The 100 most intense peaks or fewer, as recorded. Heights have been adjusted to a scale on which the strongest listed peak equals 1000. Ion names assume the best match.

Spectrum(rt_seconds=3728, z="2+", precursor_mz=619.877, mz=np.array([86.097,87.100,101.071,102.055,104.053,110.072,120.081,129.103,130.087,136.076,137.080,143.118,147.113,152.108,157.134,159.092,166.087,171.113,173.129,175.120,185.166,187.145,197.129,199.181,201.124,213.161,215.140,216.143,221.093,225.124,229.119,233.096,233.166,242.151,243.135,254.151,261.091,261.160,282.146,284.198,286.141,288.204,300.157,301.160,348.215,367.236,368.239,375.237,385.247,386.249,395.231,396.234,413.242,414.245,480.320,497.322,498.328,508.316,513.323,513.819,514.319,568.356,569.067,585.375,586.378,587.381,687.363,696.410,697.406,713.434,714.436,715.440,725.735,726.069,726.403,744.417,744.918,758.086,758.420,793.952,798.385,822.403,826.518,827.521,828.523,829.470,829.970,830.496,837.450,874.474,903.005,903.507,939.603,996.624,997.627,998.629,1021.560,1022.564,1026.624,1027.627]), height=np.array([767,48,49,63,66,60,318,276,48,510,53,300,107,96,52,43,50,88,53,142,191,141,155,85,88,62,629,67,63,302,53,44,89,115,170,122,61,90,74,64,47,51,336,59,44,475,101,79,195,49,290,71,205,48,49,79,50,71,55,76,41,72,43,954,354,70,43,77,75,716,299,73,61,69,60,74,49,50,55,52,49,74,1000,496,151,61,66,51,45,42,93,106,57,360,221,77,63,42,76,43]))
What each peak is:
86.097 → Imm-L/I
87.100 → Imm-L/I M+1
101.071 → Imm-Q
102.055 → a1
143.118 → internal LG-CO
171.113 → internal LG
173.129 → internal LS-CO
175.120 → y1
201.124 → internal LS
215.140 → a2
216.143 → a2 M+1
225.124 → b2-H2O
242.151 → internal IQ
243.135 → b2
282.146 → b3-H2O
284.198 → internal LGI
288.204 → y2
300.157 → b3
301.160 → b3 M+1
348.215 → y6-H2O^2
375.237 → y3
385.247 → a4
386.249 → a4 M+1
395.231 → b4-H2O
396.234 → b4-H2O M+1
413.242 → b4
414.245 → b4 M+1
508.316 → b5-H2O
585.375 → y5
586.378 → y5 M+1
587.381 → y5 M+2
696.410 → y6-NH3
713.434 → y6
714.436 → y6 M+1
715.440 → y6 M+2
826.518 → y7
827.521 → y7 M+1
828.523 → y7 M+2
939.603 → y8
996.624 → y9
997.627 → y9 M+1
998.629 → y9 M+2
Leading candidate: ELGIIQPLSLR
Match probability: 99%
Not ruled out: nothing close
Elemental formula: C56H99N15O16
Intensity explained: 64%
Neutral mass: 1237.739 Da

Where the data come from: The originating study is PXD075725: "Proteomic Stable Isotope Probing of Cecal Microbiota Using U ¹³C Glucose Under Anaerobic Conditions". The sample: organism: mouse cecal microbiota; treatment: 100% U-13C glucose labelling; medium: deoxygenated M9 medium with 0.3 g/L sodium thioglycolate; setting: anaerobic incubation. enzyme=trypsin. Acquisition: HCD on Orbitrap Fusion Lumos.